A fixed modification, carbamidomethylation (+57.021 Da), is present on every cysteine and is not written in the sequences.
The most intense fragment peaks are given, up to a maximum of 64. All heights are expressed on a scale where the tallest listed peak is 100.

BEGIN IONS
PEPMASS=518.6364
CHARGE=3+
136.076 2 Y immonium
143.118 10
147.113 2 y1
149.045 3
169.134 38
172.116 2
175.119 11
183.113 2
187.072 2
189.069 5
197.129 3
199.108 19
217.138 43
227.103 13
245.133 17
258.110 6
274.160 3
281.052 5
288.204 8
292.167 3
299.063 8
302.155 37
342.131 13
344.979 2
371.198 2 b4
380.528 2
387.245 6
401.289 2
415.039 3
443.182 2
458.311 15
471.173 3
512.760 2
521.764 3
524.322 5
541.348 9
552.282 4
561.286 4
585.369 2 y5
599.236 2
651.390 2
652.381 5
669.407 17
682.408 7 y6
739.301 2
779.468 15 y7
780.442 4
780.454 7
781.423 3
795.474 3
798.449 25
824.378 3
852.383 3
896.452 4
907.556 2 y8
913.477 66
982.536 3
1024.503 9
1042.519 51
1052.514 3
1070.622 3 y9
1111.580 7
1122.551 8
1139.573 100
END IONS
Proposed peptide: IN[+0.9840]AAIYKPPPLEVK
Match confidence: 60%
Precursor neutral mass: 1552.887 Da

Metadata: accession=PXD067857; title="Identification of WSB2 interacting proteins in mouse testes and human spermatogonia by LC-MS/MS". Organisms in this study: Homo sapiens and Mus musculus. Conditions of this sample: material: testis lysate; treatment: anti-WSB2 pull-down. Proteolysis was carried out with trypsin. Spectra were acquired on Orbitrap Fusion Lumos. Multiply charged fragments may be listed at their singly charged m/z, since the data were charge-deconvoluted.